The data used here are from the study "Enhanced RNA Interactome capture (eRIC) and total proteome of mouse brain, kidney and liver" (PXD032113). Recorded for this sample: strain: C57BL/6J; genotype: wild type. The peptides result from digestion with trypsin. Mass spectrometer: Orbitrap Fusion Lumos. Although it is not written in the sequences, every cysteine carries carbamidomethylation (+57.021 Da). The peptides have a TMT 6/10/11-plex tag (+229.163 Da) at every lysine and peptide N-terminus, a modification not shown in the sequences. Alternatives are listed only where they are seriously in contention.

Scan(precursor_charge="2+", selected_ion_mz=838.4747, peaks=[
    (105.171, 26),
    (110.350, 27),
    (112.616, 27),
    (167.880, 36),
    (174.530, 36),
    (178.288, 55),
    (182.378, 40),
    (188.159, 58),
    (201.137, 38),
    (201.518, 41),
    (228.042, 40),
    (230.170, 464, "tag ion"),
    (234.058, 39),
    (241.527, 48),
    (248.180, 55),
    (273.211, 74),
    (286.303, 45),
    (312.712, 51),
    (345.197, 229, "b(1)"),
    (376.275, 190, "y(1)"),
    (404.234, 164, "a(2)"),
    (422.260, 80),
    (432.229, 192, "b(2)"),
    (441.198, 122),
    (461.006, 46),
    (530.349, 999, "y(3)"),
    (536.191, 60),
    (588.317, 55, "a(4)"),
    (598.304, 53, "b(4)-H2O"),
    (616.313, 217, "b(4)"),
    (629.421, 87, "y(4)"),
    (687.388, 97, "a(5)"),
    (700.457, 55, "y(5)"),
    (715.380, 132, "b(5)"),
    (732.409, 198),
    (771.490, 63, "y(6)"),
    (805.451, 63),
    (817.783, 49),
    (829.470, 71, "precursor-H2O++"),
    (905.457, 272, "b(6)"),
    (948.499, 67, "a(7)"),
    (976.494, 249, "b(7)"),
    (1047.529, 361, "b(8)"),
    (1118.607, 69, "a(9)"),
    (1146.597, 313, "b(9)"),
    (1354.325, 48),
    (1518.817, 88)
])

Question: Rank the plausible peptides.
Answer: DSPSVW[+3.9949]AAVPGK, probability 90%

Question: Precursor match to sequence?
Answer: Expected m/z 838.4746; deviation +0.1 ppm.

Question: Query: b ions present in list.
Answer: b1, b2, b4, b5, b6, b7, b8 and b9.